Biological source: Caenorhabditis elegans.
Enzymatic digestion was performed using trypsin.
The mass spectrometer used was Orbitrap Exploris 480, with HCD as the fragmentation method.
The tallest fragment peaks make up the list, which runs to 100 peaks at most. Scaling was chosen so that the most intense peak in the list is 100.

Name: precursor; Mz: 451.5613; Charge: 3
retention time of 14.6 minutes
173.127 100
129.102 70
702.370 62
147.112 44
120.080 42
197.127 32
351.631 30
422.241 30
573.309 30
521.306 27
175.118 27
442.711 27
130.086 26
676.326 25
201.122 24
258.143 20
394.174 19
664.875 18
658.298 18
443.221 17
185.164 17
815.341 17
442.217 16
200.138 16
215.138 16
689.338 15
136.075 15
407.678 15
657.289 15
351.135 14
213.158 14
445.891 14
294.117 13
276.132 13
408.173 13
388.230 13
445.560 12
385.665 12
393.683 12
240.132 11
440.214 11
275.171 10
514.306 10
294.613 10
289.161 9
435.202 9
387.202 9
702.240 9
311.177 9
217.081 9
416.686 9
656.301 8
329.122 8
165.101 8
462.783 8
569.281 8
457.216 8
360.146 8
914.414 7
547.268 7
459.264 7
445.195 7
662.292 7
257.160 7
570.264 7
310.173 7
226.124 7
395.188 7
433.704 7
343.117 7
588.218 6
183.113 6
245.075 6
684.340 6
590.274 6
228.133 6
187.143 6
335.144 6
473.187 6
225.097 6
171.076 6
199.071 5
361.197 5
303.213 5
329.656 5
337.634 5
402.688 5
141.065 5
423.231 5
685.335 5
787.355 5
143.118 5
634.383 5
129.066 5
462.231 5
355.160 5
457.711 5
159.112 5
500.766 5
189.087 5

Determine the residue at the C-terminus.
Lysine [K].

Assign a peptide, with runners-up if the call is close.
QSHHDNIVFQK
How sure: 99%

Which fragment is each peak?
120.080 = immonium F, 129.102 = y1-H2O, 130.086 = y1-NH3, 147.112 = y1, 199.071 = b2-NH3, 257.160 = y2-H2O, 258.143 = y2-NH3, 275.171 = y2, 294.117 = b5-H2O^2, 294.613 = b5-NH3^2, 335.144 = b3-H2O, 351.135 = b6-H2O^2, 351.631 = b6-NH3^2, 360.146 = b6^2, 407.678 = b7-H2O^2, 408.173 = b7-NH3^2, 416.686 = b7^2, 422.241 = y3, 423.231 = y7-H2O^2, 445.560 = precursor-H2O^3, 445.891 = precursor-NH3^3, 457.216 = b8-H2O^2, 457.711 = b8-NH3^2, 473.187 = b4-NH3, 500.766 = y8^2, 521.306 = y4, 588.218 = b5-NH3, 634.383 = y5, 815.341 = b7-NH3, 914.414 = b8-NH3

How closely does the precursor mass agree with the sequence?
With a calculated m/z of 451.5617, the error comes to -0.9 ppm.

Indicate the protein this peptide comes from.
Protein tfg-1 (tfg-1, Q9U1W1), residues 143 to 153.